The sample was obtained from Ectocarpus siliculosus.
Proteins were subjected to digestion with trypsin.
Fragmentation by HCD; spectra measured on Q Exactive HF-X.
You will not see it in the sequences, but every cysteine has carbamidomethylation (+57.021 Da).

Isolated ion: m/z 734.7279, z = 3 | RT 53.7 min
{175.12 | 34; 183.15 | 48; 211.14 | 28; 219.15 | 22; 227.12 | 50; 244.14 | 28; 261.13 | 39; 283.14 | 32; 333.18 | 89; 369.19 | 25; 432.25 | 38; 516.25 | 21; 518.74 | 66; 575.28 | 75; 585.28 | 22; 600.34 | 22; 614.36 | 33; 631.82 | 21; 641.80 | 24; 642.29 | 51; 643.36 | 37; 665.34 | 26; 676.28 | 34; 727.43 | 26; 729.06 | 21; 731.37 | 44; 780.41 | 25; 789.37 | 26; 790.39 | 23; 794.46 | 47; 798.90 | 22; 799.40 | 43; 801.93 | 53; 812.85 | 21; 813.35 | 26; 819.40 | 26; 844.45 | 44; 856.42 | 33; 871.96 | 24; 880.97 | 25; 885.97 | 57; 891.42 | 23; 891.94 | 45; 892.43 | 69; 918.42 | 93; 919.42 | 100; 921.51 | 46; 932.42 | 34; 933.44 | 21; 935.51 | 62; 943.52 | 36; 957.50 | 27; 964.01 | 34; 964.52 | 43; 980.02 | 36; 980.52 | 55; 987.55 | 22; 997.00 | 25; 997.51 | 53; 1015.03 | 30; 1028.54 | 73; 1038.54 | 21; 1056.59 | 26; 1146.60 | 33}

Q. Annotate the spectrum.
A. 333.18 y3 +GEK | 432.25 y4 +V | 600.34 y6 +PA | 1146.60 y10 | 880.97 y16++ | 980.02 y18++ +PT | 244.14 b2 +SR | 794.46 b8 | 1056.59 b10 +YV | 801.93 b14++ | 885.97 b16++ +PA | 935.51 b17++ +V | 964.01 b18++ +G | 1028.54 b19++ +E | 731.37 y13-H2O++ | 871.96 y16-H2O++ | 227.12 b2-NH3 | 729.06 prec-NH3+++ | 964.52 b18++ 13C

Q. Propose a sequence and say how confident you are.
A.
  SRPTPLAAYVFERNPAVGEK (confidence 99%)

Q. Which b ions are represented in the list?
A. b2, b8, b10, b14, b16, b17, b18 and b19.

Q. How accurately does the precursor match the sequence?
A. Error +1.2 ppm vs. calculated m/z 734.7270.